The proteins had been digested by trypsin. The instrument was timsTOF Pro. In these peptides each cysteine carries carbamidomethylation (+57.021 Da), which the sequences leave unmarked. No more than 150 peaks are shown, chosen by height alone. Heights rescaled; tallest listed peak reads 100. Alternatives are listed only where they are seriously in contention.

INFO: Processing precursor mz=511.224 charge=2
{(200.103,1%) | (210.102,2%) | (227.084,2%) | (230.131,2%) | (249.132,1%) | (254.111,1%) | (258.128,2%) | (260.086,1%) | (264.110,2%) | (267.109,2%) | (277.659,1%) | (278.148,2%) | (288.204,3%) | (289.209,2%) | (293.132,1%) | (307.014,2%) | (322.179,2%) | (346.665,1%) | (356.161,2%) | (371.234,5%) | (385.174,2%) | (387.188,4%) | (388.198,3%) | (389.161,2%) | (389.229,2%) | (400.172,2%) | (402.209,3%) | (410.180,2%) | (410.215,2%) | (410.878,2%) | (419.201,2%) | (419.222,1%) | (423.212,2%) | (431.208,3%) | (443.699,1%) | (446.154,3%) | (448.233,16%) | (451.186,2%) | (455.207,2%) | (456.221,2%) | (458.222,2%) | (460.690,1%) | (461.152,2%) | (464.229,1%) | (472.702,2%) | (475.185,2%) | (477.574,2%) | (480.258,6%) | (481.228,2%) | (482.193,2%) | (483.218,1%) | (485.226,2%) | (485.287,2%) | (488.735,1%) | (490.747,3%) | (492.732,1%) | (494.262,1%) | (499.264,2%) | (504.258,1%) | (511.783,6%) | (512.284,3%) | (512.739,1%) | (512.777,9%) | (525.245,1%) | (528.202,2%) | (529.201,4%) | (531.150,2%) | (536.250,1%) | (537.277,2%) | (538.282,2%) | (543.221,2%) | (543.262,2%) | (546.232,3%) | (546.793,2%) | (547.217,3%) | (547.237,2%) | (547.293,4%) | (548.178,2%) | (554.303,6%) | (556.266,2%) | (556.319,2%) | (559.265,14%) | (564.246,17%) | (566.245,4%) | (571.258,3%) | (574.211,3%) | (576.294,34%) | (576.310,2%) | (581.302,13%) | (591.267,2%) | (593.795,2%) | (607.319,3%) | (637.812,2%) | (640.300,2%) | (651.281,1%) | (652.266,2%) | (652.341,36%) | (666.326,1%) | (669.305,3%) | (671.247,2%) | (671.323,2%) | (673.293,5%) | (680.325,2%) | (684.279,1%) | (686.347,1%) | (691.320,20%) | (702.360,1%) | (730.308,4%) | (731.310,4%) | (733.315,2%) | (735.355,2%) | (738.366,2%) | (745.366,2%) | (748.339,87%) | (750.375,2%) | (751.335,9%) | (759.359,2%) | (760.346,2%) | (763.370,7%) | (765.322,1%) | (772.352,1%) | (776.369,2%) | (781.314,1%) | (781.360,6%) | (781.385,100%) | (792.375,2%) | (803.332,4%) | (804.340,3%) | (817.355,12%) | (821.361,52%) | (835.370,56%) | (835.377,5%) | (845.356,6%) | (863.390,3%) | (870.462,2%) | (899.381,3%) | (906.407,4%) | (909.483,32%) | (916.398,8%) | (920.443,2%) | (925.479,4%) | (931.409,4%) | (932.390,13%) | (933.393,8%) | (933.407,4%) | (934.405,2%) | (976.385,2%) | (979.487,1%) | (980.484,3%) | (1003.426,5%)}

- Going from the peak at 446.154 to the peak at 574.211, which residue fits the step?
  A difference of 128.057 is observed; it matches glutamine (Q), residue mass 128.059.

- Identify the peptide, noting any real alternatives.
  DASGDQCLR
Confidence in the match: 0.99

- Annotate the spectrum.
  [(260.086, "int. SGD"), (288.204, "y_2"), (431.208, "y_3-NH3"), (446.154, "b_5"), (448.233, "y_3"), (559.265, "y_4-NH3"), (574.211, "b_6"), (576.294, "y_4"), (691.320, "y_5"), (748.339, "y_6"), (817.355, "y_7-H2O"), (835.370, "y_7"), (906.407, "y_8")]

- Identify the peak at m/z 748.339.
  The identity of the m/z 748.339 peak is y_6: the last 6 residues (GDQCLR), charge 1+.

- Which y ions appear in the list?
  y2, y3, y4, y5, y6, y7 and y8.

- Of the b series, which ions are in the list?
  b5 and b6.

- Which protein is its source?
  MAM domain-containing protein (XAT740_LOCUS42403, A0A815WRL4, Adineta ricciae), residues 437 to 445; it is shared, with other genes numbering 23.